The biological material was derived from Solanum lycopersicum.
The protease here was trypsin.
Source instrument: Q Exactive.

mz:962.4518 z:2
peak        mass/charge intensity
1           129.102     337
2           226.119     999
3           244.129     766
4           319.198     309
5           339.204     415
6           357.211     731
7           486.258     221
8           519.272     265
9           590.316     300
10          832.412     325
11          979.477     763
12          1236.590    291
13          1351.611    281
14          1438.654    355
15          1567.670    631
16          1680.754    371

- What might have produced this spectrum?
  DKIESDEQFNQAAETAK
P(correct): 99%
Other candidates: n/a

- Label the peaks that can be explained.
  319.198 [y3]; 519.272 [y5]; 590.316 [y6]; 832.412 [y8]; 979.477 [y9]; 1236.590 [y11]; 1351.611 [y12]; 1438.654 [y13]; 1567.670 [y14]; 1680.754 [y15]; 244.129 [b2]; 357.211 [b3]; 486.258 [b4]; 129.102 [y1-H2O]; 226.119 [b2-H2O]; 339.204 [b3-H2O]

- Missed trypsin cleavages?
  Yes: after K2 (1 in all).